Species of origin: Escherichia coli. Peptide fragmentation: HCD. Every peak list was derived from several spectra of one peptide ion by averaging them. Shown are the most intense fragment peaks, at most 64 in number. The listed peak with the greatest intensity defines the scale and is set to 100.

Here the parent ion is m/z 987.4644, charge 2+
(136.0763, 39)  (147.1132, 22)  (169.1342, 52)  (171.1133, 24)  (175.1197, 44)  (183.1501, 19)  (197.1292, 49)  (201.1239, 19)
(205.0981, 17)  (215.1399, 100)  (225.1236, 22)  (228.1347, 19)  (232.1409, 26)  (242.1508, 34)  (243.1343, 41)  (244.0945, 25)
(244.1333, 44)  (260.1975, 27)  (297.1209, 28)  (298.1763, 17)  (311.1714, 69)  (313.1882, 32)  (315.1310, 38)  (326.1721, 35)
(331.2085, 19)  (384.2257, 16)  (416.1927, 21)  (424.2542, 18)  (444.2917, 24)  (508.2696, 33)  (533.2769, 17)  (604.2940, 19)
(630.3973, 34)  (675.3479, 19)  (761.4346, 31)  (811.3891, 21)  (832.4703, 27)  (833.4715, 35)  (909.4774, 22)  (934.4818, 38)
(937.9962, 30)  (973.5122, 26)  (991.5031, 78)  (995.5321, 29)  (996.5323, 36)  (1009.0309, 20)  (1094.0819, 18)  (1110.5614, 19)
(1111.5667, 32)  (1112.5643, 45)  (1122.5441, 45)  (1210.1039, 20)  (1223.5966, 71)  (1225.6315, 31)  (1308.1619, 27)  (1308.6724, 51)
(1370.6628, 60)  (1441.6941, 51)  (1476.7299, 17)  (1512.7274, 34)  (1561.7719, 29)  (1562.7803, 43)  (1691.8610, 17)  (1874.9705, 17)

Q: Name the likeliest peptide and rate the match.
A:
  ENAFAAFTMGPLTDFWR: secure, 99%

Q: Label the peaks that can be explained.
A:
- y(1) +R, 175.1197
- y(3) +FW, 508.2696
- y(7), 934.4818
- y(8) +G, 991.5031
- y(9) +M, 1122.5441
- y(10) +T, 1223.5966
- y(11) +F, 1370.6628
- y(12) +A, 1441.6941
- y(13) +A, 1512.7274
- b(2) +EN, 244.0945
- b(3) +A, 315.1310
- b(3)-H2O, 297.1209

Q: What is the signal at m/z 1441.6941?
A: Ion: y(12). m/z: 1441.6941. Corresponds to the last 12 residues (AFTMGPLTDFWR), charge 1+.

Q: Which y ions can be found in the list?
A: y1, y3, y7, y8, y9, y10, y11, y12 and y13.